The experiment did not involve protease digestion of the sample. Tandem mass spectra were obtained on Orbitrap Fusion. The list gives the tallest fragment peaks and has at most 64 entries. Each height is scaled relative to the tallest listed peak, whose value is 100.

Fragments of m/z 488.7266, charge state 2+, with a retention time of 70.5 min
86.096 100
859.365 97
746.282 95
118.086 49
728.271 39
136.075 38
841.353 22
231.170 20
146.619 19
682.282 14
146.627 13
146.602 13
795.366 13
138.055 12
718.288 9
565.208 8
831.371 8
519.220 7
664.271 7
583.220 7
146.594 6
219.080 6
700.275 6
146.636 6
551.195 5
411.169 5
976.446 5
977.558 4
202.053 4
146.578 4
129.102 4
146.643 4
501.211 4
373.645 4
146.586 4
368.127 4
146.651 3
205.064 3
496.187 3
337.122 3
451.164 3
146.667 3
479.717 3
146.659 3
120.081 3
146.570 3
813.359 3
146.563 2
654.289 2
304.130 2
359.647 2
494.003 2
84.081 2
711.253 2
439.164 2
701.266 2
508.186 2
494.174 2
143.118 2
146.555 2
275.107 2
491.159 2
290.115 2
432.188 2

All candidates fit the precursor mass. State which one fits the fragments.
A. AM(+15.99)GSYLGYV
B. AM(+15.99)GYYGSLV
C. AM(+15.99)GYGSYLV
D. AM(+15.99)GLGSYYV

C, peptide AM(+15.99)GYGSYLV. Ion types: b and y; matched: 3 for A, 6 for B, 8 for C and 3 for D.

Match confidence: confident
Annotated peaks:
mz,ion
86.096,immonium L/I
118.086,y1
136.075,immonium Y
205.064,internal M(+15.99)G
219.080,b2
231.170,y2
368.127,internal M(+15.99)GY
411.169,a4
432.188,b5-CH4SO
439.164,b4
479.717,prec-H2O^2
496.187,b5
519.220,b6-CH4SO
565.208,b6-H2O
583.220,b6
682.282,b7-CH4SO
718.288,a7
728.271,b7-H2O
746.282,b7
795.366,b8-CH4SO
831.371,a8
841.353,b8-H2O
859.365,b8
976.446,prec